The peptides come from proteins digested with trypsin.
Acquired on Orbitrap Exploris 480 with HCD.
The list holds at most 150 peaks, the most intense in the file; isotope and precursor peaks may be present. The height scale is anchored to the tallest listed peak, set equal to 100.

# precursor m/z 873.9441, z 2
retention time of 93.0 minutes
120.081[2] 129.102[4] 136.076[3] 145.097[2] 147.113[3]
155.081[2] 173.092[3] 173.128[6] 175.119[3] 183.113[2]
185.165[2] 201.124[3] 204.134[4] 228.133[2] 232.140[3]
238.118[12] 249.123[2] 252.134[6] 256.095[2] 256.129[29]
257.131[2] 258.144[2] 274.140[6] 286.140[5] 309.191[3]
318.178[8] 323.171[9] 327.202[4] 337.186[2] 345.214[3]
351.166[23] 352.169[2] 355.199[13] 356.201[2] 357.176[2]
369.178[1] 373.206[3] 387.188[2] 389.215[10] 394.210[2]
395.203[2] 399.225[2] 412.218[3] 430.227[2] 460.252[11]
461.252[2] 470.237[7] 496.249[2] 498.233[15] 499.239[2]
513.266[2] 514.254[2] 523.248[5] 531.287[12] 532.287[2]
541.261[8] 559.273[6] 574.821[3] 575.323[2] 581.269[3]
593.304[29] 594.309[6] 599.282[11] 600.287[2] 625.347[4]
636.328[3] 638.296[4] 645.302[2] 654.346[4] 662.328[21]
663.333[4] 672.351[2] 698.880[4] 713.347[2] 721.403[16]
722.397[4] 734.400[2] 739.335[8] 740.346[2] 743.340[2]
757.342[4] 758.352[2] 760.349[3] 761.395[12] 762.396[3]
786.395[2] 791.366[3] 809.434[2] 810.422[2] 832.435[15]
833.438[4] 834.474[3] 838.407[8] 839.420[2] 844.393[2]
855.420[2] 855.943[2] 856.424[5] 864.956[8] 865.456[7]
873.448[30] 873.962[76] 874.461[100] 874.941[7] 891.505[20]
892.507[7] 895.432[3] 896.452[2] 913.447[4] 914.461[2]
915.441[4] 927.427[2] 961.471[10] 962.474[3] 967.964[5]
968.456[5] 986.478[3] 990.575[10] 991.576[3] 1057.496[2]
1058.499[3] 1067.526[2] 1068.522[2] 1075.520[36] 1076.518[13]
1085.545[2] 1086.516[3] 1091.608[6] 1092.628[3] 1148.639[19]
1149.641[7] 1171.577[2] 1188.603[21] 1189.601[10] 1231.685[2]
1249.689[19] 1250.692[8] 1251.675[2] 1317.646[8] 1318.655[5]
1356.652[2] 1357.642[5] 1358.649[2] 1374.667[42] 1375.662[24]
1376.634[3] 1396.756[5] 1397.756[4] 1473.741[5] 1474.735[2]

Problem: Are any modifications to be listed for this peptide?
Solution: No, none to report.

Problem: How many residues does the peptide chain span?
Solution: Number of residues: 18.

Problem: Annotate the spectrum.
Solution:
147.113,y1 +K
204.134,y2 +G
318.178,y3 +N
389.215,y4 +A
460.252,y5 +A
531.287,y6 +A
662.328,y7 +M
761.395,y8 +V
832.435,y9 +A
961.471,y10 +E
1075.520,y11 +N
1188.603,y12 +I
1317.646,y13 +E
1374.667,y14 +G
1473.741,y15 +V
838.407,y17²⁺ +TT
173.092,b2 +AT
274.140,b3 +T
373.206,b4 +V
430.227,b5 +G
559.273,b6 +E
672.351,b7 +I
786.395,b8 +N
915.441,b9 +E
986.478,b10 +A
1085.545,b11 +V
129.102,y1-H2O
514.254,y6-NH3
645.302,y7-NH3
1057.496,y11-H2O
1058.499,y11-NH3
1171.577,y12-NH3
1356.652,y14-H2O
1357.642,y14-NH3
155.081,b2-H2O
256.129,b3-H2O
355.199,b4-H2O
412.218,b5-H2O
541.261,b6-H2O
654.346,b7-H2O
1067.526,b11-H2O
1068.522,b11-NH3
145.097,a2
345.214,a4
173.128,internal-TV-CO
183.113,internal-TV-H2O
201.124,internal-TV
228.133,internal-IN
258.144,internal-TVG
286.140,internal-VGE
357.176,internal-EIN
387.188,internal-TVGE
399.225,internal-VGEI
257.131,b3-H2O M+1
356.201,b4-H2O M+1
461.252,y5 M+1
532.287,y6 M+1
663.333,y7 M+1
762.396,y8 M+1
833.438,y9 M+1
962.474,y10 M+1
1076.518,y11 M+1
1189.601,y12 M+1
1318.655,y13 M+1
1358.649,y14-NH3 M+1
1375.662,y14 M+1
1474.735,y15 M+1

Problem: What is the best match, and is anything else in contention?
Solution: ATTVGEINEAVMAAANGK (prob. 90%)